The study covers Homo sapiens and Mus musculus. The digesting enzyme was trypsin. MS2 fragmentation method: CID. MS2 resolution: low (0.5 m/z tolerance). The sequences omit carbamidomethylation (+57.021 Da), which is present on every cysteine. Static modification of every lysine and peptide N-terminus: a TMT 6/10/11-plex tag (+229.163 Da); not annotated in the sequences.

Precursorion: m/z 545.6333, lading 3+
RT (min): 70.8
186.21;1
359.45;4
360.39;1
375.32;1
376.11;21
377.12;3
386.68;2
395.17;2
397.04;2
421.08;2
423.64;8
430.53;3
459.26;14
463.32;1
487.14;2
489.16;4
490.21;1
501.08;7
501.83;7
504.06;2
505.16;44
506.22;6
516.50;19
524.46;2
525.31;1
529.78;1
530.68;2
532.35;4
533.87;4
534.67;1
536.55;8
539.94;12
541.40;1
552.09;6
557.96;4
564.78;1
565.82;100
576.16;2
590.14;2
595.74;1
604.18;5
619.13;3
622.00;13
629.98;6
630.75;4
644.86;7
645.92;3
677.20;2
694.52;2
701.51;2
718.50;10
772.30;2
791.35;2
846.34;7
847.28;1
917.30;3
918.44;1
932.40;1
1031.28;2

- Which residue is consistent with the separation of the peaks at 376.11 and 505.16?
  The spacing of 129.05 matches glutamate (E), whose residue mass is 129.04.

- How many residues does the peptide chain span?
  10 residues.

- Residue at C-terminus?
  Lysine (K)

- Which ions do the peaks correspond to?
  - y1 +K, 376.11
- y2 +E, 505.16
- y3 +V, 604.18
- y4 +N, 718.50
- y5++ +A, 395.17
- b3 +EME, 619.13
- b5 +VQ, 846.34
- b5++, 423.64
- b7 +AN, 1031.28
- b7++, 516.50
- b8++ +V, 565.82
- y6++ or b6++, 459.26
- prec-H2O+++, 539.94
- y1 iso1, 377.12
- y2 iso1, 506.22
- b5 iso1, 847.28

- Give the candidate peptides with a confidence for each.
  1. EMEVQANVEK, almost certain

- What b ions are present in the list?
  b3, b5, b7 and b8.

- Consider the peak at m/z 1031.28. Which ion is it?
  The signal at m/z 1031.28 is annotated b7: the first 7 residues (EMEVQAN), charge 1+.